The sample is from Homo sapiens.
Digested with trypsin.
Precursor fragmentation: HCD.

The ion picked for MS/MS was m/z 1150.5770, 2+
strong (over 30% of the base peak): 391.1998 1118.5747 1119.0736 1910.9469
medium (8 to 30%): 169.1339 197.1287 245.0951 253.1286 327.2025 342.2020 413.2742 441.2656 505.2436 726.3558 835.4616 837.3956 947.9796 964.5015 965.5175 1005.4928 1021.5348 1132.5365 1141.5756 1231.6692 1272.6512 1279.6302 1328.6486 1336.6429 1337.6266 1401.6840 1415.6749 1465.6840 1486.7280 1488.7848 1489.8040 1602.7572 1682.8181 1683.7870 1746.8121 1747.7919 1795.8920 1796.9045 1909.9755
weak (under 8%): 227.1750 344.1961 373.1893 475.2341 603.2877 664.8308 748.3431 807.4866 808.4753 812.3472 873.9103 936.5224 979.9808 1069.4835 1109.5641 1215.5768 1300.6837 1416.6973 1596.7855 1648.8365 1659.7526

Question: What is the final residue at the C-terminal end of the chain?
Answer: Lysine, i.e. K.

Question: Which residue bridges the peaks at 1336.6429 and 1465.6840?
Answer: The observed gap, 129.0411, agrees with the residue mass of glutamate (E), 129.0426.

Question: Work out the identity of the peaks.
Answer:
227.1750 b2
245.0951 internal PM(ox)
327.2025 y3-CH4SO
342.2020 b3
373.1893 y3-H2O
391.1998 y3
413.2742 a4
441.2656 b4
505.2436 y4
748.3431 y6-CH4SO
812.3472 y6
835.4616 b8
873.9103 y16 2+
947.9796 y18-CH4SO 2+
964.5015 b9
979.9808 y18 2+
1021.5348 b10
1069.4835 y9
1118.5747 b11
1141.5756 parent-H2O 2+
1231.6692 b12
1279.6302 y11
1300.6837 b13-H2O
1336.6429 y12
1401.6840 y13-CH4SO
1465.6840 y13
1488.7848 b15
1602.7572 y14
1648.8365 b16
1659.7526 y15
1746.8121 y16
1795.8920 b17
1796.9045 b17 M+1
1909.9755 b18

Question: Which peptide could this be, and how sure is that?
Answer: {"LLDVLSGHEGPISGLC(cam)FNPM(ox)K": "confident, 99%"}